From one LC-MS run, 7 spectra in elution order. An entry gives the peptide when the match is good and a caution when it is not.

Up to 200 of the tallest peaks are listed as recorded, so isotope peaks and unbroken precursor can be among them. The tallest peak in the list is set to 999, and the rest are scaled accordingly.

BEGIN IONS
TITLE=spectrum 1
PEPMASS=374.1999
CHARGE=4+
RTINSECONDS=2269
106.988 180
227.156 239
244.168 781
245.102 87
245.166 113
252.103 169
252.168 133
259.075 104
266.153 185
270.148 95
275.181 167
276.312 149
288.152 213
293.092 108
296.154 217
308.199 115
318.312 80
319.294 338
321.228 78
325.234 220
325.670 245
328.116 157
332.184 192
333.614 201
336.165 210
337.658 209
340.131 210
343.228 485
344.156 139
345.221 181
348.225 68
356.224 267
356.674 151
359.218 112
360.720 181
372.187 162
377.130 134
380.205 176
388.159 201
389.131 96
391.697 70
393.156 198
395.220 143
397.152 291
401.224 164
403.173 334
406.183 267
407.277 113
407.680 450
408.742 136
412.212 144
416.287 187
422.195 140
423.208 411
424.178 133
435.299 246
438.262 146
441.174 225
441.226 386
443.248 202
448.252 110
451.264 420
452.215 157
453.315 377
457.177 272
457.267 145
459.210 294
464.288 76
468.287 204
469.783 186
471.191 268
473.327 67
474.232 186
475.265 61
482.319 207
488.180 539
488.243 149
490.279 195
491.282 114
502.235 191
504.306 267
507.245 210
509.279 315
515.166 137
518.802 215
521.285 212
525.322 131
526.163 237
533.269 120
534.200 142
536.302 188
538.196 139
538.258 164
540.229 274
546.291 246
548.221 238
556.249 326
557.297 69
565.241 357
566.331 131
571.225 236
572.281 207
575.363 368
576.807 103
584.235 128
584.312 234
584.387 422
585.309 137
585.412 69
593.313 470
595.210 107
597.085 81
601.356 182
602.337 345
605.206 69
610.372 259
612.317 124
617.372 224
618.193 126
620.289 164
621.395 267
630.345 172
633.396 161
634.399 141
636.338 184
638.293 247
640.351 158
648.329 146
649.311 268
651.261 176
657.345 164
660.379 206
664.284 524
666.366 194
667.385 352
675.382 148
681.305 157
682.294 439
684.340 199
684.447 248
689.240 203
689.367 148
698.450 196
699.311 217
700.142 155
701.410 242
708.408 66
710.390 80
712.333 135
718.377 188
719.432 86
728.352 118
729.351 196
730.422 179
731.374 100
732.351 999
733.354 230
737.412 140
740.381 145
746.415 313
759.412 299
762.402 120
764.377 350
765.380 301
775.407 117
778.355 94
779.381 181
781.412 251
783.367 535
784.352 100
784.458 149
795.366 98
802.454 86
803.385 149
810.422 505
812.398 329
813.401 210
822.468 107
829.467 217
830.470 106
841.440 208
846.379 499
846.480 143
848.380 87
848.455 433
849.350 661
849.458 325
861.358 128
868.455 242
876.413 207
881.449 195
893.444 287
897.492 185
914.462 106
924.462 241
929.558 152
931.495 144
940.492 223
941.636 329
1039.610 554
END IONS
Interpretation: FKM[Oxidation]PEM[Oxidation]NIKVPK (0.90)
Species: Homo sapiens | Order not shown by the fragments: F1-M3, P4-E5, N7-K9, P11-K12
Assigned peaks: {"244.168": "y2", "343.228": "y3", "395.220": "a3", "406.183": "b3-NH3", "423.208": "b3", "536.302": "y9++", "585.309": "b5-CH4SO", "649.311": "b5", "698.450": "y6"}

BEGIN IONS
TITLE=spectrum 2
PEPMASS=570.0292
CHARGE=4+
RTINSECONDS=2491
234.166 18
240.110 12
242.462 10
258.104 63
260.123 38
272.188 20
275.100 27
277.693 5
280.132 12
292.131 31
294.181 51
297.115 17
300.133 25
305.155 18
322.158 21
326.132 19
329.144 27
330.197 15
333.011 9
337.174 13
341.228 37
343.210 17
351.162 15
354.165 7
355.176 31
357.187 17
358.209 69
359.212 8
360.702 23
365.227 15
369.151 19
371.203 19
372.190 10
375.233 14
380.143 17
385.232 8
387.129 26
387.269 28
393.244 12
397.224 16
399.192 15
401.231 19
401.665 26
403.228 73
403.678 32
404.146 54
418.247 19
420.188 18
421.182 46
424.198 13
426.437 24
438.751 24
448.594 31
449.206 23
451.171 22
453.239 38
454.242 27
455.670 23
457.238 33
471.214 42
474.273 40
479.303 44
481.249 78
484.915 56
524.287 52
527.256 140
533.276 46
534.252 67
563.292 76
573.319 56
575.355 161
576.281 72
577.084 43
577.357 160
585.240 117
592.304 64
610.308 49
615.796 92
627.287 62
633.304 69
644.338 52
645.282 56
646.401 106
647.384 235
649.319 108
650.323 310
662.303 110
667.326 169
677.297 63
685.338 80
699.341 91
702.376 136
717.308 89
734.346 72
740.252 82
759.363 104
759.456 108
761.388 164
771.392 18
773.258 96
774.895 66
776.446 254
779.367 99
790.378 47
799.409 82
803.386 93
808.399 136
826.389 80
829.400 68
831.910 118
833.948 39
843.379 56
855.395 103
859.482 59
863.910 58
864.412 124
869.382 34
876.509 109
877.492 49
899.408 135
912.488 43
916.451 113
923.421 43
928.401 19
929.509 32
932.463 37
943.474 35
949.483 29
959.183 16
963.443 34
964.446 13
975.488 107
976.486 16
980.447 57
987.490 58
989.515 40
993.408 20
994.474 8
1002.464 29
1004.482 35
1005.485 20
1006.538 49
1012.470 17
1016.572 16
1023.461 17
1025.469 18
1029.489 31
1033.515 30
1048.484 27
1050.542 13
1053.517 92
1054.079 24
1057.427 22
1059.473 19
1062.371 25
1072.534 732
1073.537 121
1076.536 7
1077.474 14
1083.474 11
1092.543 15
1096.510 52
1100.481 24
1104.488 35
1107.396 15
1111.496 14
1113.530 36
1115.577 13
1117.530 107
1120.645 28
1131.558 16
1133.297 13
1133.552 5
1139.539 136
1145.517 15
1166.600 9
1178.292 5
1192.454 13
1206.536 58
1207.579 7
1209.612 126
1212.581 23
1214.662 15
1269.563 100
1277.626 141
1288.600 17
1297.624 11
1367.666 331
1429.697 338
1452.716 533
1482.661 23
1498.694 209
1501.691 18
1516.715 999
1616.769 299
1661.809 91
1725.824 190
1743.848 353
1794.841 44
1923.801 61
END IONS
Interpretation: YQELQVSAQLHGDRM[Oxidation]QETK (0.90)
Species: Homo sapiens | Order not shown by the fragments: Y1-Q2, E3-L4, A8-Q9, L10-H11, R14-K19
Assigned peaks: {"275.100": "b2-NH3", "292.131": "b2", "404.146": "b3-NH3", "534.252": "b4", "615.796": "y10++", "645.282": "b5-NH3", "649.319": "b11++", "662.303": "b5", "761.388": "b6", "790.378": "y6-H2O", "808.399": "y6", "863.910": "y15-NH3++", "916.451": "y8-CH4SO", "923.421": "y7", "980.447": "y8", "1029.489": "b9-H2O", "1100.481": "y9-NH3", "1212.581": "y10-H2O", "1429.697": "y12", "1452.716": "y13-CH4SO", "1498.694": "y13-H2O", "1516.715": "y13", "1725.824": "y15-H2O", "1743.848": "y15"}

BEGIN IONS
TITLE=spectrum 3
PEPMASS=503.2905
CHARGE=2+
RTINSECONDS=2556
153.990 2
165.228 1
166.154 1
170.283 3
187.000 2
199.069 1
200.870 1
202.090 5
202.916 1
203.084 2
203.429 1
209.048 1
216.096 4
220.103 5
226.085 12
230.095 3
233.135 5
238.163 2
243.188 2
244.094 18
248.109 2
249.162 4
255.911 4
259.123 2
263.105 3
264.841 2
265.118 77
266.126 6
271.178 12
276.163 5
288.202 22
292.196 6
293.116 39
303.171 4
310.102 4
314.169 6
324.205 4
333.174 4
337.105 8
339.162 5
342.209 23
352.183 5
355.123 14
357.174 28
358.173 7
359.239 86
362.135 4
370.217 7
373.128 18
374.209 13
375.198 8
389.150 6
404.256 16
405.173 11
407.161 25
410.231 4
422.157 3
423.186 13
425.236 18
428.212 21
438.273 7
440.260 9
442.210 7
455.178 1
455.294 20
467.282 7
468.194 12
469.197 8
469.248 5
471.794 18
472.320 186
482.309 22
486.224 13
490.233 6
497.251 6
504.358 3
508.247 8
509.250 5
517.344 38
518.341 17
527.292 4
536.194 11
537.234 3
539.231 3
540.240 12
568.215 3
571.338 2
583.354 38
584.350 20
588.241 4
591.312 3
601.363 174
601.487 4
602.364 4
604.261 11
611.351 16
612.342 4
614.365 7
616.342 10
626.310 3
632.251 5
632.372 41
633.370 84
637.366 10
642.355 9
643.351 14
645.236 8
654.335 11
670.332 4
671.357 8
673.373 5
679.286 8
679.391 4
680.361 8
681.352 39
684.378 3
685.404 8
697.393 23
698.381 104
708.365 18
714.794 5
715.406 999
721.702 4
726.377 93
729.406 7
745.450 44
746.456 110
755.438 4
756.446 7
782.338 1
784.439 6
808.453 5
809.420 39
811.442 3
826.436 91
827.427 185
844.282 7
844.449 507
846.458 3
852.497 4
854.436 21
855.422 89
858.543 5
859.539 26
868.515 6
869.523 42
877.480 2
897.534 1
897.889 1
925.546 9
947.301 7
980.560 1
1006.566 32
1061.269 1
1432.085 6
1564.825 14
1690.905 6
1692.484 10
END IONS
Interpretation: M[Oxidation]LLDIKTR (0.90)
Order not shown by the fragments: T7-R8
Assigned peaks: {"233.135": "a2", "276.163": "y2", "374.209": "b3", "404.256": "y3", "425.236": "b4-CH4SO", "517.344": "y4", "614.365": "y5-H2O", "632.372": "y5", "745.450": "y6", "858.543": "y7"}
Probable co-eluting peptide: YENELALR/2 at m/z 504.26, with y2 288.202, y3 359.239, y4 472.320, b4 536.194, y5 601.363, y6 715.406, y7 844.449

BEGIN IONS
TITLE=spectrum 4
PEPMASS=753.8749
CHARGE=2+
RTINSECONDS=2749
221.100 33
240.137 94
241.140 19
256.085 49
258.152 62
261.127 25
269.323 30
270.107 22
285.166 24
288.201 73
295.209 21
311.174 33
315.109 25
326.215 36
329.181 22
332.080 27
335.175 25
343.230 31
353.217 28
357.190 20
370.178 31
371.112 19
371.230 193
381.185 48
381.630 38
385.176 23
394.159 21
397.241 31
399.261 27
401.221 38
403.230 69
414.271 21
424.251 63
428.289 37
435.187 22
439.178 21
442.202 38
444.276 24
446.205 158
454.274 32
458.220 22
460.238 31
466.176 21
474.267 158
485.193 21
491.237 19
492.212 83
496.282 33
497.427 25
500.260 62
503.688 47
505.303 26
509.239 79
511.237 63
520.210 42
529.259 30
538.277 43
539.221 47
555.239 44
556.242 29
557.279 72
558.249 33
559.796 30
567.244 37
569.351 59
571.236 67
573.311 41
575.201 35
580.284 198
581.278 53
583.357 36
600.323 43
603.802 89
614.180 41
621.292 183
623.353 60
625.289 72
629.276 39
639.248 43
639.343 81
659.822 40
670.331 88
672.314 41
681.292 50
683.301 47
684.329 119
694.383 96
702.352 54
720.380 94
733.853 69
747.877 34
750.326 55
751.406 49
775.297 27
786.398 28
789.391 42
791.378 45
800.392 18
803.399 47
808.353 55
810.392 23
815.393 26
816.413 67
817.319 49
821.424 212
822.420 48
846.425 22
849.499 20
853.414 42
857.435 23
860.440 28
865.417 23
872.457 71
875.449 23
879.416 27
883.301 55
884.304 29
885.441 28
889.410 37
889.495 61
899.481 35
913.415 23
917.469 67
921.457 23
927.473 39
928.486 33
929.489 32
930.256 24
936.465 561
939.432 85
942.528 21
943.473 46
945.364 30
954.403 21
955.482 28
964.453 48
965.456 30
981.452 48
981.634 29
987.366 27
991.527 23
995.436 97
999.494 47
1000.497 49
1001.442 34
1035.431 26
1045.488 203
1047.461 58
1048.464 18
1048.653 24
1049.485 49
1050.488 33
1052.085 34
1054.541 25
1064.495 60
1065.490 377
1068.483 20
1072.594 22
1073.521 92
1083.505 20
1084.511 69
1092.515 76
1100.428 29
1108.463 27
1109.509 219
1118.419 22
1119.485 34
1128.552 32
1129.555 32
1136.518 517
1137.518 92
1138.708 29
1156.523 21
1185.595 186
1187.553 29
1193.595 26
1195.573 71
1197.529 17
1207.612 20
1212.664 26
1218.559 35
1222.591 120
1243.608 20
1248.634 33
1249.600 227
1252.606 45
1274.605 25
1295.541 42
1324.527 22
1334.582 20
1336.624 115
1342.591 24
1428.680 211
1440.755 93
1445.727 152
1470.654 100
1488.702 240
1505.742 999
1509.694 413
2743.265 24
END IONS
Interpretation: GTVLAEDQLAQM[Oxidation]SK (0.99)
Species: Homo sapiens | Order not shown by the fragments: G1-V3, Q8-L9, M12-K14
Assigned peaks: {"240.137": "b3-H2O", "241.140": "b3-H2O M+1", "353.217": "b4-H2O", "371.230": "b4", "381.185": "y3", "424.251": "b5-H2O", "491.237": "y4-H2O", "492.212": "y4-NH3", "509.239": "y4", "580.284": "y5", "803.399": "y7-H2O", "821.424": "y7", "822.420": "y7 M+1", "899.481": "a9", "927.473": "b9", "936.465": "y8", "1047.461": "y9-H2O", "1048.464": "y9-H2O M+1", "1065.490": "y9", "1119.485": "y10-NH3", "1136.518": "y10", "1137.518": "y10 M+1", "1249.600": "y11"}

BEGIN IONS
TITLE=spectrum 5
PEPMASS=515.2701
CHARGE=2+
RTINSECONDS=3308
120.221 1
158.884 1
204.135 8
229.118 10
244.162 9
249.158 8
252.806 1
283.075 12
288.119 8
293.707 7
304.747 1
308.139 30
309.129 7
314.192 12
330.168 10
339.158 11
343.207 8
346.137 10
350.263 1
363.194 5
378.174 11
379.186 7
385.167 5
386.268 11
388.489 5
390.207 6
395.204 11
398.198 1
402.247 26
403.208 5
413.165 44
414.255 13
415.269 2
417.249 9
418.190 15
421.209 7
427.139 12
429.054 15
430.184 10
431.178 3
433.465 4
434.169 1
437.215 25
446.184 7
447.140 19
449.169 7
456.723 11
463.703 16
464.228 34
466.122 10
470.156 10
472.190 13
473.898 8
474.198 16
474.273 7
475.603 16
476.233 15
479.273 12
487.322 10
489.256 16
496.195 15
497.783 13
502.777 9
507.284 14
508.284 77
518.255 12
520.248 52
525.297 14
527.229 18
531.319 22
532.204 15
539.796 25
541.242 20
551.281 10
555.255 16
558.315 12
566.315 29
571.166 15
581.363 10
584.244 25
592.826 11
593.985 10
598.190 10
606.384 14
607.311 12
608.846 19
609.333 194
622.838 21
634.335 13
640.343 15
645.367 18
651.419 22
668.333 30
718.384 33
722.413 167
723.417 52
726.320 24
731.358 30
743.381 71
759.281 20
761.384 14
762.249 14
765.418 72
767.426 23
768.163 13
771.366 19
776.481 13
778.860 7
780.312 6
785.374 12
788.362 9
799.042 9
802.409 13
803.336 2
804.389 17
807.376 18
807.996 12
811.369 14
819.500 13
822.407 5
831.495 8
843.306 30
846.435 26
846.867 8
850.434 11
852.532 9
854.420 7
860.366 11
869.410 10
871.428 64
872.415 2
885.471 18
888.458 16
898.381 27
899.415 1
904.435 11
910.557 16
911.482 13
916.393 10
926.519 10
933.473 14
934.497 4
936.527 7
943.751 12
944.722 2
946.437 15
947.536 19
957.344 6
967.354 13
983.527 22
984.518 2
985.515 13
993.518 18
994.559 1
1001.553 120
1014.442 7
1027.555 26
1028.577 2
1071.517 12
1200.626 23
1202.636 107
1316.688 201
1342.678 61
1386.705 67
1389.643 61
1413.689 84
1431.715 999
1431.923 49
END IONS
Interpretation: SGYITIGYR (0.90)
Species: Homo sapiens | Order not shown by the fragments: S1-G2, G7-R9
Assigned peaks: {"378.174": "y3-NH3", "395.204": "y3", "421.209": "b4", "508.284": "y4", "609.333": "y5", "722.413": "y6", "723.417": "y6 M+1", "885.471": "y7"}

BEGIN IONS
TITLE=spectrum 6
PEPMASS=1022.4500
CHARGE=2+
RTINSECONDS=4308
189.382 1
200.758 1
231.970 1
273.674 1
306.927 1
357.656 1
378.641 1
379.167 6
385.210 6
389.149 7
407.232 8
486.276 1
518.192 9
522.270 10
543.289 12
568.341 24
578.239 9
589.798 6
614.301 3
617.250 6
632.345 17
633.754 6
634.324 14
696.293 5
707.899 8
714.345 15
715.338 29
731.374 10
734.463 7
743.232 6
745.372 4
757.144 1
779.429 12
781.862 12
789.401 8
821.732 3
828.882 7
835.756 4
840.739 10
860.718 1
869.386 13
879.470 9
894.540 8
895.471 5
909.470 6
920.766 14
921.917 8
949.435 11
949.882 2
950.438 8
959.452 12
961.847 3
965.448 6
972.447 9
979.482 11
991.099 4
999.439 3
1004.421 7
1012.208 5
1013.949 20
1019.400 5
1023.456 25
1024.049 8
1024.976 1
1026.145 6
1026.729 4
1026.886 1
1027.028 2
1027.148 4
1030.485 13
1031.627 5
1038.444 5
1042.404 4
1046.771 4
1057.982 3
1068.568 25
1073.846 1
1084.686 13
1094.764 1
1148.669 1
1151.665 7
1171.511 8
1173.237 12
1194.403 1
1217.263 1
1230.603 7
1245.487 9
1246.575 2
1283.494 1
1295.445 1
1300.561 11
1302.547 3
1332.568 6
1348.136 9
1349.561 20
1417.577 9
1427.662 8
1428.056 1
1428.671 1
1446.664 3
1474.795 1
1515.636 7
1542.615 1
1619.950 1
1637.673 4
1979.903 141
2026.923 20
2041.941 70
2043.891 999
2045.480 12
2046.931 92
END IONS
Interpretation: SDWEVKEEM[Oxidation]DFPQLM[Oxidation]K (0.60)
Assigned peaks: {"389.149": "b3", "407.232": "y3", "518.192": "b4", "568.341": "y5-CH4SO", "617.250": "b5", "632.345": "y5", "714.345": "y11++", "1013.949": "prec-NH3++", "1427.662": "y11", "1428.671": "y11 M+1", "1637.673": "b13", "2043.891": "prec"}

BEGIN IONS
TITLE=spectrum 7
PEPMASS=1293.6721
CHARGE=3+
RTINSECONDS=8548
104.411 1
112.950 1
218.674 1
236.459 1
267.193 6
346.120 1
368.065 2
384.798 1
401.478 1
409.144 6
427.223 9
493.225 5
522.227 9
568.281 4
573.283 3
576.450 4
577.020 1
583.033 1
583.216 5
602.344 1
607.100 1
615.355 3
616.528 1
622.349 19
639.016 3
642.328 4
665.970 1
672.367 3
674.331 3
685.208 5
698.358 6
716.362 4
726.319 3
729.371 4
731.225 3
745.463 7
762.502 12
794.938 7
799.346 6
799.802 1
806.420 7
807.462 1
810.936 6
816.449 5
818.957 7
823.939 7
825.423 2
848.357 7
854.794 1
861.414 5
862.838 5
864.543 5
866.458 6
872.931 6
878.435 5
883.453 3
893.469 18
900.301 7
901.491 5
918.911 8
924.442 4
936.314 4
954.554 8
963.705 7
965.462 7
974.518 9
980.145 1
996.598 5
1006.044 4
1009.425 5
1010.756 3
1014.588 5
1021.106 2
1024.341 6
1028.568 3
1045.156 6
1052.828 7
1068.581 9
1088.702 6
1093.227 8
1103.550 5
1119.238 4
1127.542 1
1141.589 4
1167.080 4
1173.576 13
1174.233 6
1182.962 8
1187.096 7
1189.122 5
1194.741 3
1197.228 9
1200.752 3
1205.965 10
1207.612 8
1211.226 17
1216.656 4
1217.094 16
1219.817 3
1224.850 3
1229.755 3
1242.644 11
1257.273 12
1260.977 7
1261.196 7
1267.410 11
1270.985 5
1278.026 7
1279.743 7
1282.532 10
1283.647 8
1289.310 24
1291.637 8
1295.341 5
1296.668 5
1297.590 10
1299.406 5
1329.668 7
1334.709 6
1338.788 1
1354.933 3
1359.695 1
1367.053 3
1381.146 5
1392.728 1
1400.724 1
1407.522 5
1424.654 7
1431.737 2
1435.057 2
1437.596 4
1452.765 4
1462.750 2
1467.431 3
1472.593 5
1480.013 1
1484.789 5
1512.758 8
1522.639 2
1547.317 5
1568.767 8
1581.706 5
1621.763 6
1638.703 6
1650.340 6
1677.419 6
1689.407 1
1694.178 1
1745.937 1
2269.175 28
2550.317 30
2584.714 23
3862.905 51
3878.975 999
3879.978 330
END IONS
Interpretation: IPADTFAALKNPNAM[Oxidation]LVNLEEPLASTYQDILYQAK (0.60)
Assigned peaks: {"622.349": "y5", "698.358": "b7-H2O", "716.362": "b7", "883.453": "b17-H2O++", "1006.044": "b19++", "1028.568": "b10", "1141.589": "y9", "1242.644": "y10", "1329.668": "y11", "1400.724": "y12", "2269.175": "b21", "2550.317": "b24", "3878.975": "prec", "3879.978": "prec M+1"}

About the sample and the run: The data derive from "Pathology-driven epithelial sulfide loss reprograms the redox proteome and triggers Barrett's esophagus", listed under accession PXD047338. Origin (species): Homo sapiens. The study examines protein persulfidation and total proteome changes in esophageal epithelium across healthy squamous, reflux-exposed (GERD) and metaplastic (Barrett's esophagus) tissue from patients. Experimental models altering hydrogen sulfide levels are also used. Sample conditions: material: esophageal biopsy. Digestion enzyme: trypsin. The instrument was timsTOF Pro 2.